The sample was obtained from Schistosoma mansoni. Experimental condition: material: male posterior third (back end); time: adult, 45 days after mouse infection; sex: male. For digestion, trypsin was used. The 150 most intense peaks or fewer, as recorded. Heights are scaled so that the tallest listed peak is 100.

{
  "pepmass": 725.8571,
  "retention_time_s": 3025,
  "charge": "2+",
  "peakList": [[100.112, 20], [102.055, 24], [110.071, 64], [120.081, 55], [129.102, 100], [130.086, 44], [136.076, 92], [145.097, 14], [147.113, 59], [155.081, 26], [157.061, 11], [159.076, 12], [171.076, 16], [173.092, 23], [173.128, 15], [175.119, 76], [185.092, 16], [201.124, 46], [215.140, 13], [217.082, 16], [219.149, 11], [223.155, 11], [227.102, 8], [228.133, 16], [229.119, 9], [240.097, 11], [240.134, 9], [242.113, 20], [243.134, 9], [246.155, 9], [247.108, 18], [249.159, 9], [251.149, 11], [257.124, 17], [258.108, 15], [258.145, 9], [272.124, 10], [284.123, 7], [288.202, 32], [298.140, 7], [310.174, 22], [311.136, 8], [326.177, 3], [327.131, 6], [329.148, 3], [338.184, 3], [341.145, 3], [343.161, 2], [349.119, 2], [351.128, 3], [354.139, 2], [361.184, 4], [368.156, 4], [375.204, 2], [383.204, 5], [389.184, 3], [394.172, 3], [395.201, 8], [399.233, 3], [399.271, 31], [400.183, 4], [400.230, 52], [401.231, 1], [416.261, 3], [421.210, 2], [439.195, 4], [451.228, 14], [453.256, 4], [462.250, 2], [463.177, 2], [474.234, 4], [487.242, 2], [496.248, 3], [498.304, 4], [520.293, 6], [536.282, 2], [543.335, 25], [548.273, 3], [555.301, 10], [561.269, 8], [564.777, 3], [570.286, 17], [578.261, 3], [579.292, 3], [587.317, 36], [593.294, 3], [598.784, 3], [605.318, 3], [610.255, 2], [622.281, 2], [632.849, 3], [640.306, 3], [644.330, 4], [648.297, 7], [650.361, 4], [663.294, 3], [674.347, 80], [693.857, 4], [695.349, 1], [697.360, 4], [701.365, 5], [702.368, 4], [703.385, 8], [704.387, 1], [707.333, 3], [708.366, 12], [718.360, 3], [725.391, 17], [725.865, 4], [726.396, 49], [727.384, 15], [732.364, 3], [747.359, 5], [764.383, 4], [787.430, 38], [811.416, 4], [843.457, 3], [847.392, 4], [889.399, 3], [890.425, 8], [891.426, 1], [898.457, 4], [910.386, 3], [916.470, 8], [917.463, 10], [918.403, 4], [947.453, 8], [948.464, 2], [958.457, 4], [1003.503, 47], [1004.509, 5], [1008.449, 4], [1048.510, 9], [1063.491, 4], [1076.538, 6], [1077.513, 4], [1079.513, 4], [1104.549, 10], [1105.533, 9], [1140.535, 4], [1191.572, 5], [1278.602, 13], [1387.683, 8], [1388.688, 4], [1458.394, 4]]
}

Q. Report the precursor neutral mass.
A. 1449.700 Da; that is (m/z − 1.00728) times 2.

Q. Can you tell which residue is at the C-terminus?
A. Leucine or isoleucine, L/I.

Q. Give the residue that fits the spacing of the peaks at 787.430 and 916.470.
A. The distance between the peaks is 129.040, which fits the residue mass of glutamate (E), 129.043.

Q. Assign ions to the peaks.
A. y2 +RI = 288.202, y5 +PSD = 587.317, y6 +S = 674.347, y7 +I = 787.430, y8 +E = 916.470, y9 +S = 1003.503, y10 +T = 1104.549, y11 +S = 1191.572, y12 +S = 1278.602, b2 +AT = 173.092, y5-17 = 570.286, y8-18 = 898.457, b2-18 = 155.081, b3-18 = 242.113, b4-18 = 329.148, a2 = 145.097, internal SPS = 272.124, immonium E = 102.055, y9 13C = 1004.509

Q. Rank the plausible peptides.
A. ATSSTSEISPSDRI
Estimated probability: 99%
Close rivals: none

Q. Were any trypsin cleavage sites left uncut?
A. Missed cleavage count: 1; located after R13.